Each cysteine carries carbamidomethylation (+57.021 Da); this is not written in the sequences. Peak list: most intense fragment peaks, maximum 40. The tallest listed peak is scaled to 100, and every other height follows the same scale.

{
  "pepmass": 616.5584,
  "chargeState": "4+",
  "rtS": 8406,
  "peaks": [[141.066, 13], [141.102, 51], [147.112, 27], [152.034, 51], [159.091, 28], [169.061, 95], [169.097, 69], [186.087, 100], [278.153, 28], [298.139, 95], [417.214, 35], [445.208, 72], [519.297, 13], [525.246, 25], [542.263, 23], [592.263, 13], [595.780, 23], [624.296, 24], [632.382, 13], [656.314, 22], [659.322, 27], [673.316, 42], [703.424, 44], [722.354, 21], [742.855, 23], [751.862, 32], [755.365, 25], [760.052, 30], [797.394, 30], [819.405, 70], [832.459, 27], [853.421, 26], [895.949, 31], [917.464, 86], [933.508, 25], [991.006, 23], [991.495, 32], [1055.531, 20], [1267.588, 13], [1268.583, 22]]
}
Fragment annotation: no assignments
Suggested sequence: no reliable match
Neutral mass: 2462.204 Da

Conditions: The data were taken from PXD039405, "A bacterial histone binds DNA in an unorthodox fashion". The sample: organism: Bdellovibrio bacteriovorus; material: cells; extract: whole cell extract; method: Q Exactive, HCD, 120 min gradient. Protease: trypsin. Fragmentation technique: HCD.